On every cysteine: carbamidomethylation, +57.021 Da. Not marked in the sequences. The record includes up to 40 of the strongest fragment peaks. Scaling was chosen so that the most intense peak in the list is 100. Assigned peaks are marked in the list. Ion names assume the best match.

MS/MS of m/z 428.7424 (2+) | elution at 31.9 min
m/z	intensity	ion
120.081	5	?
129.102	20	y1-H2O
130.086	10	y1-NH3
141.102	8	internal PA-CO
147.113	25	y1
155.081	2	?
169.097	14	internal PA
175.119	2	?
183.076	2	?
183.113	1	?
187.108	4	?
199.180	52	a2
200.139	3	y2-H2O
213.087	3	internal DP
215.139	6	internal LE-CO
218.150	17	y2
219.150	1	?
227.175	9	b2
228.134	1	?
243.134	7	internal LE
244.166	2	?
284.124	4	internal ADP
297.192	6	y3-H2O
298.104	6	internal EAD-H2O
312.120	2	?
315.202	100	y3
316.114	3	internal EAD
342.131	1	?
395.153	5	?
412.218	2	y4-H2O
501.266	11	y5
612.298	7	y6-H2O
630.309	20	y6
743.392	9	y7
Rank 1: LLEADPAK (prob. 0.99)
Mods: none | Calculated monoisotopic mass: 855.4702 Da | Error: +0.1 ppm | Explained intensity: 92% | From protein: NAD-dependent epimerase/dehydratase domain-containing protein (TDE_2401, Q73JL7)

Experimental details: The sample comes from Treponema denticola ATCC 35405. The sample: strain: ATCC 35405. Digestion was done with trypsin. For these measurements the instrument was Q Exactive.